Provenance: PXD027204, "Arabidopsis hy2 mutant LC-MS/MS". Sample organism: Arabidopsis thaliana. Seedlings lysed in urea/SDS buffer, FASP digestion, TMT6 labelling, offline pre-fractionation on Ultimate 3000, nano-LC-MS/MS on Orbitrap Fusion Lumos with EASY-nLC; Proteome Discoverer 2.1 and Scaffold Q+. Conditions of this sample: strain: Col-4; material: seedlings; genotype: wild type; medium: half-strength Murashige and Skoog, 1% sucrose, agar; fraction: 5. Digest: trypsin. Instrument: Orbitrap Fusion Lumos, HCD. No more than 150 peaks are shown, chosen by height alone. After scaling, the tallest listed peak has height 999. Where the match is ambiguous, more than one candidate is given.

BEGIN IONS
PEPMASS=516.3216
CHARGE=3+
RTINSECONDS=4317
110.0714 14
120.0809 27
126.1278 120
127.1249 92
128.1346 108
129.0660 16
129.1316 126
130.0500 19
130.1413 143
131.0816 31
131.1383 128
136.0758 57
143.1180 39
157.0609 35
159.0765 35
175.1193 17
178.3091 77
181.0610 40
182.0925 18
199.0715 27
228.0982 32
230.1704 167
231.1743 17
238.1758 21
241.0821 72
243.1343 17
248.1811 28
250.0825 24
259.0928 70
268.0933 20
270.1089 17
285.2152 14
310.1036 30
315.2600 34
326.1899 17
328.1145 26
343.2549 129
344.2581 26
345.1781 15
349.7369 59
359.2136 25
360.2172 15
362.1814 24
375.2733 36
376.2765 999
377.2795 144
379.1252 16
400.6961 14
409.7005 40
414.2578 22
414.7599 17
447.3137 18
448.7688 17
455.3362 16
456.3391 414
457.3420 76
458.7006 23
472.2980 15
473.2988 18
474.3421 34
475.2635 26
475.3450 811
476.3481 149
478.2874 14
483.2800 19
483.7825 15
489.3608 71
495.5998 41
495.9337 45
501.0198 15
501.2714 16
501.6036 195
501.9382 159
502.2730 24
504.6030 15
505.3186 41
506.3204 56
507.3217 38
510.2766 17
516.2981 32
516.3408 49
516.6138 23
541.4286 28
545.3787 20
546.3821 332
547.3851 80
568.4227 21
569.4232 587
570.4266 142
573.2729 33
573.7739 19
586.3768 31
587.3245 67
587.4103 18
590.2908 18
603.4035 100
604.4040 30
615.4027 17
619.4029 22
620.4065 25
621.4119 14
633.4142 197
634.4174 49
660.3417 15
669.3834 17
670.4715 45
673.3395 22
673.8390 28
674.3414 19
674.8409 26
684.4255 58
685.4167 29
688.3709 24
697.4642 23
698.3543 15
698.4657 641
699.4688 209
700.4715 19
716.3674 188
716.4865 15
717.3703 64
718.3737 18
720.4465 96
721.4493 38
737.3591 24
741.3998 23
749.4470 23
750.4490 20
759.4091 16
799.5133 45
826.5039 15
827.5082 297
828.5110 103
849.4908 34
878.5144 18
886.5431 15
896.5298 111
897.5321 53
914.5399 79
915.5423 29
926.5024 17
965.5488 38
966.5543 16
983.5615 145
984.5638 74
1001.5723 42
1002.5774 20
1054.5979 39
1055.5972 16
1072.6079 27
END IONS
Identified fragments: {"126.1278": "tag reporter", "127.1249": "tag reporter", "128.1346": "tag reporter", "129.1316": "tag reporter", "130.1413": "tag reporter", "131.0816": "internal SA-CO", "131.1383": "tag reporter", "159.0765": "internal SA", "230.1704": "intact tag", "231.1743": "intact tag M+1", "238.1758": "y2^2+", "241.0821": "internal EE-H2O", "243.1343": "internal IE", "259.0928": "internal EE", "315.2600": "a1", "343.2549": "b1", "344.2581": "b1 M+1", "345.1781": "internal SSAV", "376.2765": "y1", "377.2795": "y1 M+1", "456.3391": "b2", "457.3420": "b2 M+1", "475.3450": "y2", "476.3481": "y2 M+1", "541.4286": "a3", "546.3821": "y3", "547.3851": "y3 M+1", "569.4232": "b3", "570.4266": "b3 M+1", "615.4027": "y4-H2O", "633.4142": "y4", "634.4174": "y4 M+1", "670.4715": "a4", "698.4657": "b4", "699.4688": "b4 M+1", "700.4715": "b4 M+2", "720.4465": "y5", "721.4493": "y5 M+1", "799.5133": "a5", "827.5082": "b5", "828.5110": "b5 M+1", "849.4908": "y6", "886.5431": "a6", "896.5298": "b6-H2O", "897.5321": "b6-H2O M+1", "914.5399": "b6", "915.5423": "b6 M+1", "983.5615": "b7-H2O", "984.5638": "b7-H2O M+1", "1001.5723": "b7", "1002.5774": "b7 M+1", "1054.5979": "b8-H2O", "1055.5972": "b8-H2O M+1", "1072.6079": "b8"}
Top candidate: [TMT6plex]-LLIEESSAVK[TMT6plex]
ID confidence: very strong, 99%
Modifications: a TMT 6/10/11-plex tag on the N-terminus and a TMT 6/10/11-plex tag on K10
Chemical formula: C64[13C]8H125N13[15N]2O21
Monoisotopic mass: 1545.9384 Da
Precursor error: +3.0 ppm
Share of listed intensity explained: 71%
Bonds covered: 9 of 9
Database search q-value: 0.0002
Observed mass: 1545.943 Da
Order not fixed by the main ion series: none